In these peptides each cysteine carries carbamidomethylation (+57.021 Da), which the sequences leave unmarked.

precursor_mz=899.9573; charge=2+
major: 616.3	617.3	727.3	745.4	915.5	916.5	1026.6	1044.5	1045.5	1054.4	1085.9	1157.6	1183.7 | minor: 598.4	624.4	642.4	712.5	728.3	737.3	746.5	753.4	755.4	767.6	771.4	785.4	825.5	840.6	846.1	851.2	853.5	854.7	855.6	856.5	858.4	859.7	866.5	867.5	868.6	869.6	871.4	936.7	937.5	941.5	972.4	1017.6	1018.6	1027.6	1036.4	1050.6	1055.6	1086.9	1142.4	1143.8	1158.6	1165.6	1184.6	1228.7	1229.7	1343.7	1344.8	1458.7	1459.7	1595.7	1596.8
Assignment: LGAVDDALEGIEPTDVGK, very strong
Modified residues: none
Calculated monoisotopic mass: 1797.8996 Da
Precursor mass error: +0.2 ppm
Matched intensity: 68%
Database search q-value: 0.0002
From protein: Retrotransposon hot spot (RHS) protein (TCDM_12817, V5AUB8)
Position in protein: 45-62
Precursor neutral mass: 1797.900 Da
Order not fixed by the main ion series: L1-V4, P13-V16, G17-K18
Explained peaks:
616.3: y6
745.4: y7
858.4: y8
915.5: y9
1044.5: y10
1157.6: y11
1228.7: y12
1343.7: y13
1458.7: y14
642.4: b7
755.4: b8
941.5: b10
1054.4: b11
1183.7: b12
1595.7: b16
624.4: b7-H2O
737.3: b8-H2O
866.5: b9-H2O
1165.6: b12-H2O
727.3: y7-H2O or a8
617.3: y6+i
746.5: y7+i
916.5: y9+i
1045.5: y10+i
1055.6: b11+i
1158.6: y11+i
1184.6: b12+i
1229.7: y12+i
1344.8: y13+i
1459.7: y14+i
1596.8: b16+i

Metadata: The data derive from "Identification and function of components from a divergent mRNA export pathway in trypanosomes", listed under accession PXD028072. The sample under study is from Trypanosoma cruzi Dm28c. Recorded for this sample: strain: Dm28c; genotype: wild type. Cleavage enzyme: trypsin. Data acquired on LTQ Orbitrap XL ETD. Fragment m/z values are accurate only to about 0.5.